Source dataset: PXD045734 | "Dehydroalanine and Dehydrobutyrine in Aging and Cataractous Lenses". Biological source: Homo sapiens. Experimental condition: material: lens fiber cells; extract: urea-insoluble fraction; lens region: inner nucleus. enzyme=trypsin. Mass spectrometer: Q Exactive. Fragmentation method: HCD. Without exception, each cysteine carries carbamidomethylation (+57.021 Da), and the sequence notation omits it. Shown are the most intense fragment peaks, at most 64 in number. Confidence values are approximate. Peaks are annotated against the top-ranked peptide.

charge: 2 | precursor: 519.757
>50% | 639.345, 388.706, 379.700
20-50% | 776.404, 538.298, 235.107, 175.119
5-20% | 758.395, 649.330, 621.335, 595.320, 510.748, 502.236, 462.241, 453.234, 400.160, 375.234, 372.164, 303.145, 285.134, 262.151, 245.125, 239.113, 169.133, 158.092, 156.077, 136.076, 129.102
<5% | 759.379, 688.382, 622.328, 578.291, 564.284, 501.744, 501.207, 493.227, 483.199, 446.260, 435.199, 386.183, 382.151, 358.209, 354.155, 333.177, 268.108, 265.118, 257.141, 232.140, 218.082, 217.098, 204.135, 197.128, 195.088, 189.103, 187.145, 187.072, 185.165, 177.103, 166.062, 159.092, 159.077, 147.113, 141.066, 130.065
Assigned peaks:
| m/z | ion |
|---|---|
| 136.076 | immonium Y |
| 158.092 | y1-17 |
| 175.119 | y1 |
| 235.107 | a2 |
| 239.113 | internal HT |
| 245.125 | y2-17 |
| 257.141 | internal FH-28 |
| 262.151 | y2 |
| 265.118 | internal TY |
| 285.134 | internal FH |
| 358.209 | y3-17 |
| 372.164 | a3 |
| 375.234 | y3 |
| 379.700 | y6-18^2+ |
| 382.151 | b3-18 |
| 386.183 | internal FHT |
| 388.706 | y6^2+ |
| 400.160 | b3 |
| 453.234 | y7-18^2+ |
| 462.241 | y7^2+ |
| 483.199 | b4-18 |
| 501.207 | b4 |
| 510.748 | precursor-18^2+ |
| 538.298 | y4 |
| 621.335 | y5-18 |
| 639.345 | y5 |
| 758.395 | y6-18 |
| 759.379 | y6-17 |
| 776.404 | y6 |
Sequence: DFHTYLSR, very strong, 99%
Molecular formula: C47H67N13O14 | Monoisotopic mass: 1037.4930 Da | Cleavages seen: 7 of 7 | Measured neutral mass: 1037.499 Da | Specificity: one end was not made by the enzyme